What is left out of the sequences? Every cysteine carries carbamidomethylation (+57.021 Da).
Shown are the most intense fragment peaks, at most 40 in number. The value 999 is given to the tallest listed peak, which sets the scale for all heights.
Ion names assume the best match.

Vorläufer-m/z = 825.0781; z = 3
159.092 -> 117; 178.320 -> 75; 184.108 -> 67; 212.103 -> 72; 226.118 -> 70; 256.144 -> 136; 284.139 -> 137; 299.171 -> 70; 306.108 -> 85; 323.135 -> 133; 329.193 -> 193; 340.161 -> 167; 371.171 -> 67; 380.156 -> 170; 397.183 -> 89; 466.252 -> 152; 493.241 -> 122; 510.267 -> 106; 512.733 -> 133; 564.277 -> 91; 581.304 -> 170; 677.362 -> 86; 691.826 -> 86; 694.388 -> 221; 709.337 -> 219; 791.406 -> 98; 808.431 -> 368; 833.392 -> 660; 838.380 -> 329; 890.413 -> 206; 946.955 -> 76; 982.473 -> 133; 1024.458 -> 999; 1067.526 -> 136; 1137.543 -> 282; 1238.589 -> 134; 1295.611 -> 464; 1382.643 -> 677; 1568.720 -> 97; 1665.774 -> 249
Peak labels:
329.193	y3 +GPR
466.252	y4 +H
709.337	y6 +NE
838.380	y7 +E
1024.458	y8 +W
512.733	y8^2+
1137.543	y9 +I
1238.589	y10 +T
1295.611	y11 +G
1382.643	y12 +S
691.826	y12^2+
1568.720	y13 +W
1665.774	y14 +P
833.392	y14^2+
890.413	y15^2+ +N
946.955	y16^2+ +L
982.473	y17^2+ +A
1067.526	y19^2+ +GL
212.103	b2 +NP
340.161	b3 +Q
397.183	b4 +G
510.267	b5 +L
581.304	b6 +A
694.388	b7 +L
808.431	b8 +N
323.135	b3-17
380.156	b4-17
493.241	b5-17
564.277	b6-17
677.362	b7-17
791.406	b8-17
184.108	a2
226.118	int PQ
256.144	int PW-28
284.139	int PW
299.171	int QGL
371.171	int PWS
159.092	Imm-W
Interpretation: NPQGLALNPWSGTIWENEHGPR
Estimated confidence: likely
Next best: NPQGLALNPWSGTLWENEHGPR [unlikely]
Mass alone cannot separate the I and L versions.

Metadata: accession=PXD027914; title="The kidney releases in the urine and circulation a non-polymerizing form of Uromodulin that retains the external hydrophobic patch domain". Conditions of this sample: organism: Homo sapiens; method: Orbitrap Fusion Lumos, trypsin digest, EThcD. The proteins underwent trypsin digestion. Which fragmentation method? HCD.